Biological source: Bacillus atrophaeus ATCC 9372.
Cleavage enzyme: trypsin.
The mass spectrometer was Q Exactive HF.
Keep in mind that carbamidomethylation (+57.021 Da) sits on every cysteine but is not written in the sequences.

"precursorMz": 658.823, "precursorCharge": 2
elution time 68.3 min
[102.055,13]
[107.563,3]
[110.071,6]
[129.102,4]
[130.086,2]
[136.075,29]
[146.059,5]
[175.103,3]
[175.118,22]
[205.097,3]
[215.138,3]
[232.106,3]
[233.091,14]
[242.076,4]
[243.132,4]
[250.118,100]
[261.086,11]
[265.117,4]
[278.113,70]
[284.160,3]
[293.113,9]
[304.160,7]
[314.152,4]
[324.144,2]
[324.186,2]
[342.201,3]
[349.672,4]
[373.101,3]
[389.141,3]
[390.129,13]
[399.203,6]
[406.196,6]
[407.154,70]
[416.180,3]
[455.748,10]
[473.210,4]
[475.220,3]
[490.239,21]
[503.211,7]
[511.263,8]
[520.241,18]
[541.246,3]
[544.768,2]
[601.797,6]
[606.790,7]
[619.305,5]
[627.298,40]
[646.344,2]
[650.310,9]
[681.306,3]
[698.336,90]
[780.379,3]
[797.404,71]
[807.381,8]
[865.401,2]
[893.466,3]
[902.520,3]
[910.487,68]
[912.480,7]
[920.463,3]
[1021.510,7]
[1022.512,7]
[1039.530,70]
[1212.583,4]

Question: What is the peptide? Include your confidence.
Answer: NYELVAHWER (firm, 99%)

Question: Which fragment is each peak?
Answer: 102.055 = E immonium, 110.071 = H immonium, 136.075 = Y immonium, 175.118 = y1, 215.138 = EL-CO internal, 243.132 = EL internal, 250.118 = a2, 261.086 = b2-NH3, 265.117 = YE-CO internal, 278.113 = b2, 293.113 = YE internal, 304.160 = y2, 324.144 = HW internal, 342.201 = ELV internal, 349.672 = y5(2+), 389.141 = b3-H2O, 390.129 = b3-NH3, 399.203 = y6(2+), 406.196 = YEL internal, 407.154 = b3, 455.748 = y7(2+), 473.210 = y3-NH3, 490.239 = y3, 503.211 = b4-NH3, 511.263 = y8-H2O(2+), 520.241 = b4, 601.797 = y9(2+), 619.305 = b5, 627.298 = y4, 650.310 = parent-NH3(2+), 681.306 = y5-NH3, 698.336 = y5, 780.379 = y6-NH3, 797.404 = y6, 893.466 = y7-NH3, 910.487 = y7, 1021.510 = y8-H2O, 1022.512 = y8-NH3, 1039.530 = y8

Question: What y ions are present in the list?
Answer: y1, y2, y3, y4, y5, y6, y7, y8 and y9.

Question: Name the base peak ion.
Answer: For m/z 250.118, the assignment is a2: the first 2 residues (NY), charge 1+, minus CO.